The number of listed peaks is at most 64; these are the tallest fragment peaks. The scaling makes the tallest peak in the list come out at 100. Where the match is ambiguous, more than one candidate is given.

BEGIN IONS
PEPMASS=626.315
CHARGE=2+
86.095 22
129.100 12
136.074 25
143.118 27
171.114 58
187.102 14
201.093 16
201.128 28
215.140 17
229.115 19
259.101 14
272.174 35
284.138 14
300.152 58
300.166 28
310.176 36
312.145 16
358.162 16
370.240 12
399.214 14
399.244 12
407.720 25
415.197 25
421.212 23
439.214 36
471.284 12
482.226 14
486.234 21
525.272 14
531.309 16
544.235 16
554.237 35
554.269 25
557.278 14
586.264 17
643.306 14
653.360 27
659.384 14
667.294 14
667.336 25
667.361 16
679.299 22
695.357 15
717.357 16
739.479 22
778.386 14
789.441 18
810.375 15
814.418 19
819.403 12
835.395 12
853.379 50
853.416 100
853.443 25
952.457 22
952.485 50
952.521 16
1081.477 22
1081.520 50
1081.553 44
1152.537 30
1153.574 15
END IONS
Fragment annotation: 310.176 y2 +YK; 439.214 y3 +E; 554.237 y4 +D; 667.336 y5 +L; 853.416 y6 +W; 952.485 y7 +V; 1081.520 y8 +E; 1152.537 y9 +A; 171.114 b2 +VA; 300.152 b3 +E; 421.212 y3-18; 835.395 y6-18; 143.118 a2; 358.162 int. LDE; 415.197 int. EVW; 486.234 int. AEVW; 86.095 immonium L/I; 136.074 immonium Y
What it could be:
  VAEVWLDEYK (confidence 99%)
Elemental formula: C59H86N12O18
Explained intensity: 44%
Cleavages seen: 8 of 9
Source protein: Polypeptide N-acetylgalactosaminyltransferase 5 (GALNT5, Q7Z7M9)
Position in protein: 748-757
Measured neutral mass: 1250.615 Da
Stretches of unproven order: Y9-K10

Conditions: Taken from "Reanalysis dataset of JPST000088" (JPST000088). The sample analysed here came from Homo sapiens. Protein digestion was performed with trypsin. Measured on TripleTOF 5600.